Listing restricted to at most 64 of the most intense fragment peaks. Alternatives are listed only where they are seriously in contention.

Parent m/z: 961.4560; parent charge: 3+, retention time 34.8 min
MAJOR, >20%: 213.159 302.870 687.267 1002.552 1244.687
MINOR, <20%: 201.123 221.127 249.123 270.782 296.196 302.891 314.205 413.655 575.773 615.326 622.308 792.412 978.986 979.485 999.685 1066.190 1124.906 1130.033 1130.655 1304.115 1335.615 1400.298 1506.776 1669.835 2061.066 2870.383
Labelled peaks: 622.308 -> y4, 792.412 -> y6 +GL, 1002.552 -> y8 +PI, 1130.655 -> y9 +K, 1244.687 -> y10 +N, 1506.776 -> y12 +FD, 1669.835 -> y13 +Y, 978.986 -> y16++ +GET, 1335.615 -> y22++, 213.159 -> b2 +VI, 314.205 -> b3 +T, 296.196 -> b3-H2O, 221.127 -> int. TF-CO, 249.123 -> int. TF, 979.485 -> y16++ isotope
Candidate peptides:
1. VITFTGC[+57.0215]M[+15.9949]GETYFDNKPIGLWNFR (confidence 0.90)
Chemical formula: C132H192N32O37S2
Precursor error: -3.7 ppm
Source protein: Laminin subunit alpha-2 (Lama2, Q60675)
Protein positions: 2292-2315
Species: Mus musculus
Precursor neutral mass: 2881.346 Da
Stretches of unproven order: V1-I2, F4-M8, G9-T11, F13-D14, P17-I18, G19-L20, W21-R24

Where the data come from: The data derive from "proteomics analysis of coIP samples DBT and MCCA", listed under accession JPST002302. Species: Mus musculus. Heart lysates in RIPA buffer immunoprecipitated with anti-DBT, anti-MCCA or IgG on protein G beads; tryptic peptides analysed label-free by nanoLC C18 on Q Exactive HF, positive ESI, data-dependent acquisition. Recorded for this sample: treatment: anti-MCCA antibody pull-down. Digestion enzyme: trypsin. Frag. method: HCD.